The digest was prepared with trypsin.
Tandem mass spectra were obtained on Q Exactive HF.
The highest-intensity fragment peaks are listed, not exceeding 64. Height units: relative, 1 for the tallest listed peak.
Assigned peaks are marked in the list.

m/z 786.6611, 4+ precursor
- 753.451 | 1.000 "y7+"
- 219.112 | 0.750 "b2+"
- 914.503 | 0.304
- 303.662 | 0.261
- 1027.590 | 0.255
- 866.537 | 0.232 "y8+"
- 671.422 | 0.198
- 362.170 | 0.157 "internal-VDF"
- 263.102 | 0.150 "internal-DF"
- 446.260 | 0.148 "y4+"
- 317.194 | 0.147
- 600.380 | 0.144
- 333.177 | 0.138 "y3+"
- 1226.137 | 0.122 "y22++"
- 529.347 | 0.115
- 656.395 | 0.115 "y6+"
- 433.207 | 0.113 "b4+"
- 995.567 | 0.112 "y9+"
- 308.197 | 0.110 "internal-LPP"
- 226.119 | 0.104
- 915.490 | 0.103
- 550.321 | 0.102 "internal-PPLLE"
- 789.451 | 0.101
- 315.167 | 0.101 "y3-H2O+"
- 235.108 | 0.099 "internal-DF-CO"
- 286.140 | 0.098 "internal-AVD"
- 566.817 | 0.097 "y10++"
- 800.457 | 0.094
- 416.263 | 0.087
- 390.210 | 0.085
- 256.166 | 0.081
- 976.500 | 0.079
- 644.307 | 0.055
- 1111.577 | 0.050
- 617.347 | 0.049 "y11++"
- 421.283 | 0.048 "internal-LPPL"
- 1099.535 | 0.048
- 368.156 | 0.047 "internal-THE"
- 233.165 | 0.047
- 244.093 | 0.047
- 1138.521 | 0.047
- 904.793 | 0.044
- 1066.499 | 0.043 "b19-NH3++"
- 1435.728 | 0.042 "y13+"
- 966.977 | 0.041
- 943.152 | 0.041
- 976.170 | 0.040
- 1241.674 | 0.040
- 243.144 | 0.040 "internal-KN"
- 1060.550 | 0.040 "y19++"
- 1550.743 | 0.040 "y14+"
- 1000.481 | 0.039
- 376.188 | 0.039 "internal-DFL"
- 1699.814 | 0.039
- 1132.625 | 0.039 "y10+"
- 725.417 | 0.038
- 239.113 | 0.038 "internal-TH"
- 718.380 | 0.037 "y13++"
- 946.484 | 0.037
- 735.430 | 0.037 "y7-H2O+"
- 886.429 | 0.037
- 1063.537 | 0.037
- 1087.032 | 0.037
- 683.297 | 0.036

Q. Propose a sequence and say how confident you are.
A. FAVDFLTETTKNLLDSDTHELPPLLEGK
Confidence: firm

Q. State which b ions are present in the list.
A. b2 and b4.

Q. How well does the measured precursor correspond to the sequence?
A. The theoretical value, m/z 786.6591, yields a relative error of +2.5 ppm.

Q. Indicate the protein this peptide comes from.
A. NADPH-dependent glutamate synthase (Small subunit) (gltB, Q8CWY8), residues 268 to 295.

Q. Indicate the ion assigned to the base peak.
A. m/z 753.451 is labelled y7+, which refers to the last 7 residues (PPLLEGK), charge 1+.